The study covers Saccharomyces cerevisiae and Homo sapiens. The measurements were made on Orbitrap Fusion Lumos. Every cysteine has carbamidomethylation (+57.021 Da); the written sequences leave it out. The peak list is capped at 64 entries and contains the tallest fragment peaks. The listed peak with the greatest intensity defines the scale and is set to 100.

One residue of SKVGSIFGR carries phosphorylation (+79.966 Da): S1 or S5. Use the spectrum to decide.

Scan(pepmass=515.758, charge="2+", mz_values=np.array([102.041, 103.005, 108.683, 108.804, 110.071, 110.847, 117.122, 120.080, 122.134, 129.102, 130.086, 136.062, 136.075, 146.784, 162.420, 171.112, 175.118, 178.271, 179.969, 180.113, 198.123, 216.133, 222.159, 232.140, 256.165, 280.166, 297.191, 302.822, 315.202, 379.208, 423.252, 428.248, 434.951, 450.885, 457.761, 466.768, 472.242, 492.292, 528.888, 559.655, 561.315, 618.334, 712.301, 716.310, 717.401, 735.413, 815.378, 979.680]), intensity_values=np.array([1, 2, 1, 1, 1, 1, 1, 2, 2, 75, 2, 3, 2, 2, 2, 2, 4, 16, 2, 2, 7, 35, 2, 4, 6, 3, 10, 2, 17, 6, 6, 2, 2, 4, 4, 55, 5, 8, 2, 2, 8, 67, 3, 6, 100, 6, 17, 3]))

The modification is on S5: SKVGS(+79.97)IFGR. The signal assigned to b2 at 216.133, b3 at 315.202 and y7 at 815.378 is compatible with S5 and not with S1.

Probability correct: 99%
Peak identities: y1 at 175.118 | y2 at 232.140 | y3 at 379.208 | y4 at 492.292 | y6 at 716.310 | y7 at 815.378 | y8^2+ at 472.242 | b2 at 216.133 | b3 at 315.202 | y5-H3PO4 at 561.315 | y6-H3PO4 at 618.334 | y7-H3PO4 at 717.401 | y8-H3PO4^2+ at 423.252 | b2-H2O at 198.123 | b3-H2O at 297.191 | parent-H3PO4^2+ at 466.768 | immonium F at 120.080